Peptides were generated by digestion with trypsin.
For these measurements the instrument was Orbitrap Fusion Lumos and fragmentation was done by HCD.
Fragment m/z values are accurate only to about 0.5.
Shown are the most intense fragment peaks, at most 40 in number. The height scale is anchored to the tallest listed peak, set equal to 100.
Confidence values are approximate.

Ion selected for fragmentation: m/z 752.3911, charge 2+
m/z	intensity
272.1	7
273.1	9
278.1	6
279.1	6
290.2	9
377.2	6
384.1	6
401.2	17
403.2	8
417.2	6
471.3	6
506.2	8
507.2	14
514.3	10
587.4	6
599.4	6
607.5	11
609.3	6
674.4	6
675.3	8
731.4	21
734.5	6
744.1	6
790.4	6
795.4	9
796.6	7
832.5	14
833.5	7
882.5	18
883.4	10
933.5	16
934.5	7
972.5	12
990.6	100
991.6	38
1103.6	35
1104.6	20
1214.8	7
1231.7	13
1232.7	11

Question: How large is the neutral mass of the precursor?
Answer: 1502.768 Da; that is (m/z − 1.00728) times 2.

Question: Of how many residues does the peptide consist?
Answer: It contains 15 residues.

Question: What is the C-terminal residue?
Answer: E, that is, glutamate.

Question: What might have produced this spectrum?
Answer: {"SGQQLGTTGSGLRLE": "99%"}

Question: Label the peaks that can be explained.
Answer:
  587.4 y5
  674.4 y6 +S
  731.4 y7 +G
  832.5 y8 +T
  933.5 y9 +T
  990.6 y10 +G
  1103.6 y11 +L
  1231.7 y12 +Q
  273.1 b3 +SGQ
  401.2 b4 +Q
  514.3 b5 +L
  972.5 y10-H2O
  1214.8 y12-NH3
  607.5 y12-H2O²⁺
  384.1 b4-NH3
  833.5 y8 isotope
  934.5 y9 isotope
  991.6 y10 isotope
  1104.6 y11 isotope
  1232.7 y12 isotope

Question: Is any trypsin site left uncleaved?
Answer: 1, namely after R13.

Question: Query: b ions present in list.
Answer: b3, b4 and b5.